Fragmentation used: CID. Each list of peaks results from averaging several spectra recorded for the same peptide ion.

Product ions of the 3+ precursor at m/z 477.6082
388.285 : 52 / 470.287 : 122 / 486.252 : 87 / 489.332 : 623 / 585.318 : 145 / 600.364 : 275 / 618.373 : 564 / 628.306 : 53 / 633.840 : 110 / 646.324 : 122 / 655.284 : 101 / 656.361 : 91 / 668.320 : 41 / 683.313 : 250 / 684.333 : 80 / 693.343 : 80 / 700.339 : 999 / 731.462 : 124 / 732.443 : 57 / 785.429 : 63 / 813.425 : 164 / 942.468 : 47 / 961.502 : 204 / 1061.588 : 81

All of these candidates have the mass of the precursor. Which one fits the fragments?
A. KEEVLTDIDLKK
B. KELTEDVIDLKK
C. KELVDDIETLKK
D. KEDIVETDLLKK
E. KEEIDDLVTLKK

Answer: C (KELVDDIETLKK). Matches among the b and y ions: 2 for A, 1 for B, 10 for C, 3 for D and 3 for E.

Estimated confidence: confident
Peaks accounted for: 388.285 (y3) | 470.287 (b4) | 489.332 (y4) | 585.318 (b5) | 600.364 (y5-H2O) | 618.373 (y5) | 633.840 (b11-H2O++) | 683.313 (b6-NH3) | 700.339 (b6) | 731.462 (y6) | 785.429 (a7) | 813.425 (b7) | 942.468 (b8) | 961.502 (y8)